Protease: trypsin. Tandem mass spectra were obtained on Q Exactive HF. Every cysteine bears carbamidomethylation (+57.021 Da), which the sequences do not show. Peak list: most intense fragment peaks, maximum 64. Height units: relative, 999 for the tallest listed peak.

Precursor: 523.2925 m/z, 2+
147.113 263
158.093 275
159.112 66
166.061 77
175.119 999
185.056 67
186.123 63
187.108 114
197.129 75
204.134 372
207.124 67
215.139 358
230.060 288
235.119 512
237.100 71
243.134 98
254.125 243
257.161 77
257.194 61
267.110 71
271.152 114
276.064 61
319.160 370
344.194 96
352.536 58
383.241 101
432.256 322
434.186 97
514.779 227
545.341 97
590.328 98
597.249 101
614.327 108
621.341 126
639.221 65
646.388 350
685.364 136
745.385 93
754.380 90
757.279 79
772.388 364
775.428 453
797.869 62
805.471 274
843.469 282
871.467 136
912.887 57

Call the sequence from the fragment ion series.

Precursor m/z = 523.2925, charge = 2+, neutral mass = 1044.570 Da.

Stepping through the y ions from the C-terminus, beginning from water plus a proton (19.018):
y1 175.119: +156.101 = R
y 432.256: +257.137 = a gap (could be E + K, or R + T, in either order)
y 545.341: +113.085 = L/I
y 646.388: +101.047 = T
y 775.428: +129.040 = E
Intact peptide (MH+) less the final y ion: 270.15 = a gap (could be N + R, in either order)

b series, read from the N-terminus, beginning at a proton (1.007):
b2 271.152: +270.145 = a gap (could be N + R, in either order)
b 614.327: +343.175 = a gap of unknown composition
b 685.364: +71.037 = A
b 772.388: +87.024 = S
b 871.467: +99.079 = V
The gap from the last b ion to the whole peptide (MH+, less water) is 156.10, which corresponds to R

What the steps support is <gap 270.145>ETLASVR; they leave the rest open. L = Leu or Ile.

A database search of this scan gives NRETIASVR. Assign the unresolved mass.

270.145: NR, 270.144 by calculation
Its calculated mass is 1044.568 Da, and the precursor gives 1044.570.

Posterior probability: 0.99
Peak annotations: [(175.12, "y1"), (432.26, "y4"), (545.34, "y5"), (646.39, "y6"), (775.43, "y7"), (271.15, "b2"), (614.33, "b5"), (685.36, "b6"), (772.39, "b7"), (871.47, "b8"), (158.09, "y1-NH3"), (257.16, "y2-NH3"), (344.19, "y3-NH3"), (254.13, "b2-NH3"), (754.38, "b7-H2O"), (843.47, "a8"), (514.78, "prec-NH3^2"), (159.11, "internal SV-CO"), (187.11, "internal SV"), (197.13, "internal TI-H2O"), (215.14, "internal TI")]